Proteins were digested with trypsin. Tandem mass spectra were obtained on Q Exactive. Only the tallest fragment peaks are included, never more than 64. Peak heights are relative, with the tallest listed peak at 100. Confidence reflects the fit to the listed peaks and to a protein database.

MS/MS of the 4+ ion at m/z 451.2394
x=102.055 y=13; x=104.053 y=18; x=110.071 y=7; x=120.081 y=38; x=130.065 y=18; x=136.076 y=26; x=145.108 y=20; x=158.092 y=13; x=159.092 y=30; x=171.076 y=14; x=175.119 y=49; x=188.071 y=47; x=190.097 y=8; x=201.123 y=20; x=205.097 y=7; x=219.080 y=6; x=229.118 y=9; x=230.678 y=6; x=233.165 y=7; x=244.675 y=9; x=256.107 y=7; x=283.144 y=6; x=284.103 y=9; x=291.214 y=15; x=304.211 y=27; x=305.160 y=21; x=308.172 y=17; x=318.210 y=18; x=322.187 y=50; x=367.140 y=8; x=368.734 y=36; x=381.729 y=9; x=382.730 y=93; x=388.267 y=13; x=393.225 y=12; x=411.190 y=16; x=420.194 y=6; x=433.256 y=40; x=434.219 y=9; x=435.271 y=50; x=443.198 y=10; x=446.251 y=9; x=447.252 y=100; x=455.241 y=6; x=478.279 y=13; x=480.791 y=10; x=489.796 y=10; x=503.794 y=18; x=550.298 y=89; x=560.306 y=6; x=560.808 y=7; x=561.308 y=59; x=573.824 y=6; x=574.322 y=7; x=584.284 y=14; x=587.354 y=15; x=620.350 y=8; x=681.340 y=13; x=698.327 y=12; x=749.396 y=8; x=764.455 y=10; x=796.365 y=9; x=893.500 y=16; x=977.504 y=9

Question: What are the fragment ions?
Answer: [(175.12, "y(1)+"), (322.19, "y(2)+"), (435.27, "y(3)+"), (550.30, "y(4)+"), (681.34, "y(5)+"), (796.37, "y(6)+"), (244.68, "b(2)++"), (318.21, "b(3)++"), (764.46, "b(4)+"), (382.73, "b(4)++"), (893.50, "b(5)+"), (447.25, "b(5)++"), (503.79, "b(6)++"), (561.31, "b(7)++"), (158.09, "y(1)-NH3+"), (305.16, "y(2)-NH3+"), (201.12, "internal LN[+0.9840]-CO"), (229.12, "internal LN[+0.9840]"), (102.06, "immonium E"), (104.05, "immonium M"), (120.08, "immonium F"), (145.11, "tag ion")]

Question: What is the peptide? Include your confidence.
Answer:
  [+144.1021]-AK[+144.1021]FEELN[+0.9840]MDLFR (0.99)

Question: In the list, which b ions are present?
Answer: b2, b3, b4, b5, b6 and b7.